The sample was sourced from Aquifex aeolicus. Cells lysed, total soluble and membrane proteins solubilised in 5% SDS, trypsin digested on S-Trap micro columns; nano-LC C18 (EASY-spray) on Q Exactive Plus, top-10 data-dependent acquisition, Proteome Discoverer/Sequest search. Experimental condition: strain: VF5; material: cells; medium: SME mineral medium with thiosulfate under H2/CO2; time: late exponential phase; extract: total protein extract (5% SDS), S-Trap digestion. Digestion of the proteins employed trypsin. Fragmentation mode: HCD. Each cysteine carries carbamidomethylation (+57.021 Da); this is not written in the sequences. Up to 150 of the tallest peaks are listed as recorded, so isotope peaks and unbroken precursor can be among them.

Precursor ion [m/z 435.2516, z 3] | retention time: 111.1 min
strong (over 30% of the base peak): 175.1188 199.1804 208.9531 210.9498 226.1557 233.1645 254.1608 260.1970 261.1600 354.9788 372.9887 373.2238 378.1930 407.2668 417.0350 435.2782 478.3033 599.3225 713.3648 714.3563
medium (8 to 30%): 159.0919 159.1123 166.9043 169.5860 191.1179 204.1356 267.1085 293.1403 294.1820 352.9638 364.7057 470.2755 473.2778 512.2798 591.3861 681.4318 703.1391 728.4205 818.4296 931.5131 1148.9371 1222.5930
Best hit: KPFPENLAFLK
Confidence: 99%
Modified residues: none; Calculated monoisotopic mass: 1302.7336 Da; Error: -0.5 ppm; Matched intensity: 33%; Bond coverage: 8 of 10; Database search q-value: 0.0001; Protein match: Cyclic di-GMP-binding protein (aq_1400, O67400); Protein positions: 139-149; Precursor neutral mass: 1302.733 Da; Order not fixed by the main ion series: K1-P2, L10-K11
Peak assignments: y3++ 204.1356 | b2 226.1557 | y2 260.1970 | b3 373.2238 | y3 407.2668 | b4 470.2755 | y4 478.3033 | y5 591.3861 | b5 599.3225 | b6 713.3648 | y8 931.5131